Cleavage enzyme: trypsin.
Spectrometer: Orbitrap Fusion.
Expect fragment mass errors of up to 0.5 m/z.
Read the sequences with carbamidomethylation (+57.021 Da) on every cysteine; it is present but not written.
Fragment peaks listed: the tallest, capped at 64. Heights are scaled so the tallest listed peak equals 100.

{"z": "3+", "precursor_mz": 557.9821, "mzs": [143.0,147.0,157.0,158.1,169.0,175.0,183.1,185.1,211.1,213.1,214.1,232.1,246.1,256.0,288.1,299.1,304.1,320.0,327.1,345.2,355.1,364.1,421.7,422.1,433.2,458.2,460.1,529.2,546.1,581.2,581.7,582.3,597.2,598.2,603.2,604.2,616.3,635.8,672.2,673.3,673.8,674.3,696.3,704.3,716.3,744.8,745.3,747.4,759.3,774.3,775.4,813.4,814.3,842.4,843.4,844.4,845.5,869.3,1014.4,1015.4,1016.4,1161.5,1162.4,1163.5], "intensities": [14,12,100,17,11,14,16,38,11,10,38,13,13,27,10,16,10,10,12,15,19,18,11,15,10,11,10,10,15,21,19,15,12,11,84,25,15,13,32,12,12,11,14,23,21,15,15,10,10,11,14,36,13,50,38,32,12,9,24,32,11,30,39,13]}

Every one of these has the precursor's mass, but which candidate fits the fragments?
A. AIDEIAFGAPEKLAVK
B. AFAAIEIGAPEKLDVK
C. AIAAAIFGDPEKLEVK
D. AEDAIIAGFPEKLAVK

C: AIAAAIFGDPEKLEVK.

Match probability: 99%
Peak labels: y1 (147.0), a2 (157.0), b2 (185.1), y2 (246.1), b3 (256.0), a4 (299.1), y8 3+ (320.0), b4 (327.1), y7 2+ (421.7), y10 2+ (581.2), y5 (616.3), y12 2+ (673.8), y14 2+ (744.8), y6 (745.3), y7 (842.4), y9 (1014.4), y10 (1161.5)